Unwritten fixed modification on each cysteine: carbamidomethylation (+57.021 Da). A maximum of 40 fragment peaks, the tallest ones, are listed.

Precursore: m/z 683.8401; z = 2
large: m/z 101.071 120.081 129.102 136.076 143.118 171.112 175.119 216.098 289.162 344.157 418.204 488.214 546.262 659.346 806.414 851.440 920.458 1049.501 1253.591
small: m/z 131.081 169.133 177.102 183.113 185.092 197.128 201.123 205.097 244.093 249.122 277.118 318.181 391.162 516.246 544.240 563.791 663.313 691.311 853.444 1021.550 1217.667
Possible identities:
  IGFENFIQENR [99%]
Modifications: none
Formula: C61H91N17O19
Monoisotopic mass: 1365.6677 Da
Error: -1.5 ppm
Intensity explained: 75%
Precursor neutral mass: 1365.666 Da
Ion assignments: {"175.119": "y1+", "289.162": "y2+", "418.204": "y3+", "546.262": "y4+", "659.346": "y5+", "806.414": "y6+", "920.458": "y7+", "1049.501": "y8+", "1253.591": "y10+", "171.112": "b2+", "318.181": "b3+", "516.246": "y8-H2O++", "544.240": "b5-NH3+", "691.311": "b6-NH3+", "143.118": "a2+", "177.102": "int. GF-CO", "205.097": "int. GF", "216.098": "int. EN-CO", "244.093": "int. EN", "249.122": "int. FE-CO", "277.118": "int. FE", "391.162": "int. FEN", "101.071": "imm(Q)", "120.081": "imm(F)"}

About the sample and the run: Proteolysis was carried out with trypsin. Data were collected with HCD fragmentation on Q Exactive.